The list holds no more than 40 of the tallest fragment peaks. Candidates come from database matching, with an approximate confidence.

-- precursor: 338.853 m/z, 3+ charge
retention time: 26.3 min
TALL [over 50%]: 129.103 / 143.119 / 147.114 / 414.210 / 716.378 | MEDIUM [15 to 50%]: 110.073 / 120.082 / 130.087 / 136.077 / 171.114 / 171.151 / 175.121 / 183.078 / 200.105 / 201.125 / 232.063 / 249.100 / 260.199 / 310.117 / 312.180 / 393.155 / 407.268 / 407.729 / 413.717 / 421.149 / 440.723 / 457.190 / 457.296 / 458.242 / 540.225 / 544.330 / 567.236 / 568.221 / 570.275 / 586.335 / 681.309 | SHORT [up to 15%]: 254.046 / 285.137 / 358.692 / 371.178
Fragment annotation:
y7-NH3++ 414.21
y6 716.38
y1 147.11
y1-H2O 129.10
a2 143.12
y1-NH3 130.09
y7-H2O++ 413.72
int. GDHF 457.19
int. AQ 200.11
y4 544.33
int. GDH 310.12
immonium H 110.07
y8++ 458.24
immonium F 120.08
b2 171.11
y3 407.27
y2 260.20
y6++ 358.69
int. HF 285.14
Putative peptide: VAQGDHFIK (prob. 99%)
Calculated mass: 1013.5294 Da
Intensity explained: 59%
Bond coverage: 7 of 8
Neutral mass: 1013.537 Da

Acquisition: The biological material was derived from Homo sapiens. Precursor fragmentation: HCD.